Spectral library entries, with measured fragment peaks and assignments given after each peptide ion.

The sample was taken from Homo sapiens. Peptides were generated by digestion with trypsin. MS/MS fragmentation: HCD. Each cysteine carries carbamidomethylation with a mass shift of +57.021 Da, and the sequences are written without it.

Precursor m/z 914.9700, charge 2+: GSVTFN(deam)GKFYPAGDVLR
(129.1026,410)
(136.0760,208) <imm Y>
(138.0553,55)
(147.1136,57)
(175.1193,312) <y1>
(186.1238,66) <internal GK>
(197.1295,54)
(201.1238,168) <internal VT>
(204.0869,101)
(215.1397,101)
(216.0983,56)
(226.1188,279) <b3-H2O>
(243.1344,115)
(244.1660,57)
(283.1419,151)
(301.1510,58) <internal N(deam)GK>
(327.1660,135) <b4-H2O>
(341.1474,60) <internal PAGD>
(345.1768,164) <b4>
(359.2042,164)
(387.2721,332) <y3>
(448.2210,121) <internal FN(deam)GK>
(496.2576,62) <internal GKFY>
(573.3377,58)
(662.3304,173)
(701.3917,97)
(727.4105,999) <y7>
(825.4923,57)
(890.4794,498) <y8>
(891.4714,161)
(939.4608,54) <b9>
(1037.5419,416) <y9>
(1057.5721,56)
(1094.5305,338)
(1165.6105,104)
(1166.6438,56)
(1222.6633,360) <y11>
(1337.6818,567) <y12>
(1484.7357,203) <y13>
(1485.7797,125)
Match probability: 99%

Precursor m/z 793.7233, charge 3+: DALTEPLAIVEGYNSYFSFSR
(120.0812,177) <imm F>
(136.0761,909) <imm Y>
(141.0665,120)
(159.0770,693) <a2>
(175.1194,216) <y1>
(183.1498,424) <internal PL-CO>
(185.1295,153) <internal AL>
(187.0719,911) <b2>
(193.0977,145)
(197.1290,229) <internal LT-H2O>
(211.1448,449) <internal PL>
(215.1399,187) <internal LT>
(229.1190,184) <internal VE>
(231.0982,116) <internal TE>
(245.1247,137) <y2-NH3>
(255.1338,178)
(262.1513,351) <y2>
(272.1615,135) <a3>
(282.1819,703) <internal PLA>
(294.1822,143)
(300.1558,340) <b3>
(328.1154,127)
(367.2720,250)
(383.1937,309) <b4-H2O>
(393.2138,148)
(395.2679,283) <internal PLAI>
(399.1525,120)
(401.2029,166) <b4>
(409.2208,273) <y3>
(496.2533,726) <y4>
(512.2296,194)
(643.3220,999) <y5>
(806.3875,425) <y6>
(893.4195,317) <y7>
(990.4468,125) <y8-NH3>
(1007.4535,278) <y8>
(1170.5281,129) <y9>
(1227.5514,345) <y10>
(1356.5951,198) <y11>
(1455.6594,168) <y12>
Match probability: 99%

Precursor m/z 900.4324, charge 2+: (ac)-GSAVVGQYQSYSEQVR
(129.1020,201)
(159.2927,144)
(175.1191,568) <y1>
(213.1597,254)
(222.0869,301)
(240.0975,809) <b3-H2O>
(258.1084,508) <b3>
(274.1877,279) <y2>
(301.1867,230)
(301.5953,149)
(329.1795,274) <a4>
(339.1644,151) <b4-H2O>
(352.1959,238)
(357.1758,510) <b4>
(480.5811,146)
(497.4844,144)
(525.2604,143)
(543.2468,164)
(566.0615,155)
(604.3082,317)
(618.3167,209) <y5>
(691.9956,148)
(713.8212,144) <y12-NH3²⁺>
(753.0904,208)
(787.3817,144)
(868.4109,293) <y7>
(872.4819,261)
(882.4614,254)
(996.4744,226) <y8>
(1159.5323,472) <y9>
(1344.6163,999) <y11>
(1373.8439,161)
(1406.9468,164)
(1443.6770,313) <y12>
(1497.2893,189)
(1544.7845,163)
(1570.4492,153)
(1574.2385,195)
(1648.6802,148)
(1770.1388,149)
Match probability: 99%

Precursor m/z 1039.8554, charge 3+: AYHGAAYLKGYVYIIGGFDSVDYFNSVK
(110.0723,385) <imm H>
(120.0818,226) <imm F>
(129.1032,269) <y1-H2O>
(136.0766,527) <imm Y>
(249.1613,241)
(320.1620,246) <internal GYV>
(354.1581,285) <b3-H2O>
(372.1691,626) <b3>
(373.1202,202)
(429.1921,191) <b4>
(447.2592,295) <y4>
(500.2284,474) <b5>
(571.2651,468) <b6>
(584.3061,201)
(594.3299,315) <y5>
(598.3098,286)
(611.3248,203)
(613.3167,183)
(633.8385,236)
(647.8366,246) <b12²⁺>
(654.8564,176)
(715.3716,358)
(724.4065,268)
(729.3694,595) <b13²⁺>
(734.3295,512) <b7>
(757.3928,461) <y6>
(771.9122,336)
(785.9100,422) <b14²⁺>
(786.4133,459) <b14²⁺ M+1>
(847.4163,778) <b8>
(864.4419,201)
(872.4197,441) <y7>
(975.5115,203) <b9>
(1017.4866,236)
(1058.5225,392) <y9>
(1173.5461,379) <y10>
(1289.6572,359)
(1377.6432,336) <y12>
(1434.6656,999) <y13>
(1547.7500,381) <y14>
Match probability: 99%